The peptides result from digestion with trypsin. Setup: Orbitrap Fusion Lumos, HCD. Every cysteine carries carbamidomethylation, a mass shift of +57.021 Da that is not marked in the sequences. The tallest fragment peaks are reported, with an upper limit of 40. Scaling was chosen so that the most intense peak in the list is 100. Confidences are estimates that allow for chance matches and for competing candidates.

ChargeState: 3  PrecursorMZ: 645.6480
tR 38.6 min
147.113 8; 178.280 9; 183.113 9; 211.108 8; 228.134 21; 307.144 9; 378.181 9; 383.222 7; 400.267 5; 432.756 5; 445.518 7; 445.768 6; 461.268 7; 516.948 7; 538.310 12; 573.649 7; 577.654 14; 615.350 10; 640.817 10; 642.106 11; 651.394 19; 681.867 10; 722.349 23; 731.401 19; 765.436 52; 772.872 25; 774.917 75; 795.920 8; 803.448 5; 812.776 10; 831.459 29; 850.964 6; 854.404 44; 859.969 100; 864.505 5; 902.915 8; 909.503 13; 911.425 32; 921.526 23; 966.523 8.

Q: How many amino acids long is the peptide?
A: It contains 15 residues.

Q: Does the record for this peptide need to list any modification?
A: None to report.

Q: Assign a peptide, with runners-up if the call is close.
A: INYTYMLTRCIQACK [99%]

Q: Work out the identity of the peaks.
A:
y1	147.113
b2-NH3	211.108
b2	228.134
y2	307.144
y3	378.181
y10^2+	640.817
y11^2+	722.349
y12^2+	772.872
y13^2+	854.404
y14-NH3^2+	902.915
y14^2+	911.425

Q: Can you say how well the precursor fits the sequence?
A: The calculated m/z equals 645.6477; accordingly, the error equals +0.5 ppm.

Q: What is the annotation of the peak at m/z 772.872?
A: Identity of m/z 772.872: y12^2+ - the last 12 residues (TYMLTRCIQACK), charge 2+.

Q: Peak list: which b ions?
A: b2.

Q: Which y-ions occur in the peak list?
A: y1, y2, y3, y10, y11, y12, y13 and y14.